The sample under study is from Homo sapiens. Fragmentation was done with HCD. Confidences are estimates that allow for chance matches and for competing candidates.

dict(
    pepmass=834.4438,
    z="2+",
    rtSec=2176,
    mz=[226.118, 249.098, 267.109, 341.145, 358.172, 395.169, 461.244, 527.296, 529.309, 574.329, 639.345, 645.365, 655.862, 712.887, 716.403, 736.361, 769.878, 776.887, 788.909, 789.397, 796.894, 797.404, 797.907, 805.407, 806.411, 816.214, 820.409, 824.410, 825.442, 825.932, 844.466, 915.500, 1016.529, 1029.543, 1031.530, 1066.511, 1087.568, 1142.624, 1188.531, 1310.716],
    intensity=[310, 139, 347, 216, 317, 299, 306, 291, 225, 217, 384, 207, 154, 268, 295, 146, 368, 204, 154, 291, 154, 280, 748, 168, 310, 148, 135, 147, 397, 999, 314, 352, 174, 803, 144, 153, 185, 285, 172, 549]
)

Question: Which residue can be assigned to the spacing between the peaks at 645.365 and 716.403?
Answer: The separation is 71.038, consistent with alanine (A) at residue mass 71.037.

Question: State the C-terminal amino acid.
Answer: Arginine, written R.

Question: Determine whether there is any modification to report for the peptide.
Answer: No, none.

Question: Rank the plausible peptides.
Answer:
#1 KDNPALNAQAALSQAR	99%

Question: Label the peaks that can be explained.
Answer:
ion	m/z
y4	461.244
y5	574.329
y6	645.365
y7	716.403
y8	844.466
y9	915.500
y10	1029.543
y11	1142.624
y13	1310.716
y13 2+	655.862
y14 2+	712.887
b3	358.172
b6	639.345
b2-H2O	226.118
b3-NH3	341.145
b7-NH3	736.361
b8-H2O	806.411
prec-H2O 2+	825.442
prec-NH3 2+	825.932

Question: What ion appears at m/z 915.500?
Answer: mz=915.500; ion=y9; description=the last 9 residues (AQAALSQAR), charge 1+